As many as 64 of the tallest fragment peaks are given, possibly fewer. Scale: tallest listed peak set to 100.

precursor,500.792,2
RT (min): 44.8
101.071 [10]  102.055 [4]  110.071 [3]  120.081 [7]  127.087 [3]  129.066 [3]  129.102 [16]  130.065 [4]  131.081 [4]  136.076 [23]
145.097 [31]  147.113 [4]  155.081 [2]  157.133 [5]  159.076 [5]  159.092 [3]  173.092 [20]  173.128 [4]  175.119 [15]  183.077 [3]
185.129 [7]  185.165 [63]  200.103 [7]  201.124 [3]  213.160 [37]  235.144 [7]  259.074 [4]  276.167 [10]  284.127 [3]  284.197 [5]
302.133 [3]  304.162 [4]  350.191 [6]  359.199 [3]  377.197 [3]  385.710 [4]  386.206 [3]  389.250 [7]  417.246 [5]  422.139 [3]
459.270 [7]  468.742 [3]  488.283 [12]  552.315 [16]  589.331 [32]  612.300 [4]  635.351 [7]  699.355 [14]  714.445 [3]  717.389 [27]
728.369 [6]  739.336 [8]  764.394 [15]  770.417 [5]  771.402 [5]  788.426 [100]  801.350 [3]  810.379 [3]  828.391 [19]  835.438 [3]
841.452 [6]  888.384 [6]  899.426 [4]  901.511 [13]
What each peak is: 175.119 -> y1 +R | 304.162 -> y2 +E | 417.246 -> y3 +I | 488.283 -> y4 +A | 589.331 -> y5 +T | 717.389 -> y6 +Q | 359.199 -> y6++ | 788.426 -> y7 +A | 901.511 -> y8 +L | 213.160 -> b2 +VL | 284.197 -> b3 +A | 350.191 -> y6-H2O++ | 770.417 -> y7-H2O | 771.402 -> y7-NH3 | 385.710 -> y7-H2O++ | 386.206 -> y7-NH3++ | 185.165 -> a2 | 157.133 -> int LA-CO | 185.129 -> int LA | 200.103 -> int AQ | 101.071 -> Q immonium | 102.055 -> E immonium
ID: VLAQTAIER, 99%
Formula: C43H77N13O14; Monoisotopic mass: 999.5713 Da; Cleavages seen: 8 of 8; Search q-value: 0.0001; From protein: V-type ATP synthase subunit D (DW712_18230, A0A139LAP1); Observed mass: 999.569 Da; Order not fixed by the main ion series: none
Likely also present: TAEM[Oxidation]YLTR [z=2] - 173.092 -> b2 | 276.167 -> y2 | 302.133 -> b3 | 389.250 -> y3 | 552.315 -> y4 | 699.355 -> y5 | 828.391 -> y6 | 899.426 -> y7

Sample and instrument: Cleaved with trypsin. MS/MS on Orbitrap Exploris 480, fragmentation by HCD.